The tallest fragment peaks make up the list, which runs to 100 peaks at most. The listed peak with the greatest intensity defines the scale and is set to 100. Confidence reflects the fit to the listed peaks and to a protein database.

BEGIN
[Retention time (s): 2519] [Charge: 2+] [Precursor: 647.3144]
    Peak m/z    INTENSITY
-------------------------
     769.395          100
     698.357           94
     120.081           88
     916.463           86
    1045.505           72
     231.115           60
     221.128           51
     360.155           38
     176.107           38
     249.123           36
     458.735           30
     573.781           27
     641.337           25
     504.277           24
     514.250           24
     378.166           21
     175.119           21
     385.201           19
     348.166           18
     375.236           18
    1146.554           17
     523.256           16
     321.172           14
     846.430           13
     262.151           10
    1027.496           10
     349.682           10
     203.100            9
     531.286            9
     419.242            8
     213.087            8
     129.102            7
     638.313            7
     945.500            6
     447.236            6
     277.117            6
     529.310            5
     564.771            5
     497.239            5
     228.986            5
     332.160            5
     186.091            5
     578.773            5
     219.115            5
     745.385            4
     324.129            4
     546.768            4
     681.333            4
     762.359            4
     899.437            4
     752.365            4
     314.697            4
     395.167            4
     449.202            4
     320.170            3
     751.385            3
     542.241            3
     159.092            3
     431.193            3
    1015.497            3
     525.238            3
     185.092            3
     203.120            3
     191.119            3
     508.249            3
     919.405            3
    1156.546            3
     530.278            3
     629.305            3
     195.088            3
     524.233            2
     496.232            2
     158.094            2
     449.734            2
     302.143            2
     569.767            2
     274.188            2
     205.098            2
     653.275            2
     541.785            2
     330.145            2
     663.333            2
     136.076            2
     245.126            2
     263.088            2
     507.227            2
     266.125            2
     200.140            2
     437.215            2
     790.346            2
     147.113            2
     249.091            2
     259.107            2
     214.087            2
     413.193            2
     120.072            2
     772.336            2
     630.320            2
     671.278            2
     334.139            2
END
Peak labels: y1 = 175.12, y2 = 262.15, y3 = 375.24, y4 = 504.28, y5 = 641.34, y5++ = 321.17, y6 = 698.36, y6++ = 349.68, y7 = 769.40, y7++ = 385.20, y8 = 916.46, y8++ = 458.74, y9 = 1045.51, y9++ = 523.26, y10 = 1146.55, y10++ = 573.78, b2 = 249.12, b3 = 378.17, b4 = 525.24, b7 = 790.35, y1-NH3 = 158.09, y2-NH3 = 245.13, y6-NH3 = 681.33, y7-H2O = 751.39, y7-NH3 = 752.37, y8-NH3 = 899.44, y8-H2O++ = 449.73, y9-H2O = 1027.50, y9-H2O++ = 514.25, y10-H2O++ = 564.77, b2-H2O = 231.12, b3-H2O = 360.16, b4-H2O = 507.23, b7-H2O = 772.34, a2 = 221.13, a4 = 497.24, a7 = 762.36, prec-H2O++ = 638.31, int FA-CO = 191.12, int GH = 195.09, int FA = 219.12, int EF-H2O = 259.11, int AGH = 266.13, int EF = 277.12, int GHE = 324.13, int AGHE = 395.17, int FAGH = 413.19, int GHEL = 437.22, int TEFA = 449.20, immonium F = 120.08
Putative peptide: FTEFAGHELSR
Probability: 0.99
Competing matches: none
Mods: none | Monoisotopic mass: 1292.6149 Da | Matched intensity: 81% | Cleavages seen: 10 of 10 | Neutral mass: 1292.614 Da

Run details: Protease: trypsin. Instrument and fragmentation method: Orbitrap Exploris 480, HCD.